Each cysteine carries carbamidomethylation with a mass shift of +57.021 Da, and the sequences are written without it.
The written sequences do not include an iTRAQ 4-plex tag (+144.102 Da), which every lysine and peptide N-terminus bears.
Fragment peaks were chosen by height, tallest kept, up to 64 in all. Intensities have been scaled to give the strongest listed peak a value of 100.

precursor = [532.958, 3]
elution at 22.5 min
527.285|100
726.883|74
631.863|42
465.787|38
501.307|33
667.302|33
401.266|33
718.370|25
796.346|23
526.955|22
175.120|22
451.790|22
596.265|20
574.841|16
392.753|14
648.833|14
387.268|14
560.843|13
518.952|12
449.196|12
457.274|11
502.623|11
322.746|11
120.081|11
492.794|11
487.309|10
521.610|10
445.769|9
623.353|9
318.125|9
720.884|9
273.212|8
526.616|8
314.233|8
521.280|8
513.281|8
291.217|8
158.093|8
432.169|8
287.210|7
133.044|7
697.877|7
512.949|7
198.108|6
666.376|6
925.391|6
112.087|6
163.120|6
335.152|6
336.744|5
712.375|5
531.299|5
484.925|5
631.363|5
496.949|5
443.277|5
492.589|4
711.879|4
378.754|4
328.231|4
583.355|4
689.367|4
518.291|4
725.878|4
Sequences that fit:
* RKVEEAFNCR: 0.99
PTMs: only the fixed ones; Calculated monoisotopic mass: 1595.8446 Da; Intensity explained: 61%; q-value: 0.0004; Protein's organism: Homo sapiens; Residues the ladder does not order: none
Fragment matches: 112.087 immonium R-NH3 | 120.081 immonium F | 133.044 immonium C(cam) | 158.093 y(1)-NH3 | 175.120 y(1) | 287.210 b(2) 2+ | 318.125 y(2)-NH3 | 328.231 b(3)-NH3 2+ | 335.152 y(2) | 336.744 b(3) 2+ | 392.753 b(4)-NH3 2+ | 401.266 b(4) 2+ | 432.169 y(3)-NH3 | 449.196 y(3) | 457.274 b(5)-NH3 2+ | 465.787 b(5) 2+ | 492.794 b(6)-NH3 2+ | 501.307 b(6) 2+ | 526.955 p-H2O 3+ | 527.285 p-NH3 3+ | 574.841 b(7) 2+ | 596.265 y(4) | 623.353 b(8)-NH3 2+ | 631.863 b(8) 2+ | 648.833 y(9) 2+ | 667.302 y(5) | 711.879 b(9) 2+ | 712.375 b(9) 2+ isotope | 796.346 y(6) | 925.391 y(7)

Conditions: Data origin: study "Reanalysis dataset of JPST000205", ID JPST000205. Organism of origin: Homo sapiens. Sample details: strain: HCT116; material: cells; health: colorectal cancer; itraq mix: metastatic clone (116, 117) vs non-metastatic parent clone (114, 115). Proteins were digested with trypsin. The mass spectrometer used for acquisition was LTQ Orbitrap Velos.